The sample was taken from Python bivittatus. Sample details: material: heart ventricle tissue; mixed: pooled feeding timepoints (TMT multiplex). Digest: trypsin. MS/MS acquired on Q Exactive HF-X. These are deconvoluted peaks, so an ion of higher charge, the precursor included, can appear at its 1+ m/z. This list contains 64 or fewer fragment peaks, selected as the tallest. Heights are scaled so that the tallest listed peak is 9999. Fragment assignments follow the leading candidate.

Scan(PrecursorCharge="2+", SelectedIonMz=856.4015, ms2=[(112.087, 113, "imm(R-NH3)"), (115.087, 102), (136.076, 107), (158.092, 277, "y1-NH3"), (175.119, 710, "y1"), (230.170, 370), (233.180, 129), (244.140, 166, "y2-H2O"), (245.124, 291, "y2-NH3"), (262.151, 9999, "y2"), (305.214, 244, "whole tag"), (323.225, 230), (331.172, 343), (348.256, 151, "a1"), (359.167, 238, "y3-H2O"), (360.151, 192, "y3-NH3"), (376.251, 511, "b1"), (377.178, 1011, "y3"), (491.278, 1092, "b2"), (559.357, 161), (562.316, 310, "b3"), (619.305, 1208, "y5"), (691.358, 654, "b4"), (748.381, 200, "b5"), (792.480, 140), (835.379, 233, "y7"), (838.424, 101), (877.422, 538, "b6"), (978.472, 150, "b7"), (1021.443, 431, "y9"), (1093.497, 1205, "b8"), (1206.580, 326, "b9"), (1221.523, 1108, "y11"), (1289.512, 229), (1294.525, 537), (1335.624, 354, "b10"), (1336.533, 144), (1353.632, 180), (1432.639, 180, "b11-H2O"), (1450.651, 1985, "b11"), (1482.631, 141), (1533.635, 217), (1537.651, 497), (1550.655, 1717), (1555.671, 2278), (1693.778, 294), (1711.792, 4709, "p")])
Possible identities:
- [TMTpro]-ADAEGETDLEN[Deamidated]SR: almost certain, 99%
Modifications: a TMTpro tag on the N-terminus and deamidation on N11; Chemical formula: C62[13C]7H111N17[15N]2O31; Calculated monoisotopic mass: 1710.7869 Da; Error: +0.9 ppm; Share of listed intensity explained: 78%; Backbone bonds with an ion: 12 of 12; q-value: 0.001; Protein: Talin-1 isoform X1 (TLN1, A0A9F2WIY9); Protein positions: 859-871; Measured neutral mass: 1710.788 Da; Residues whose order the peaks leave open: none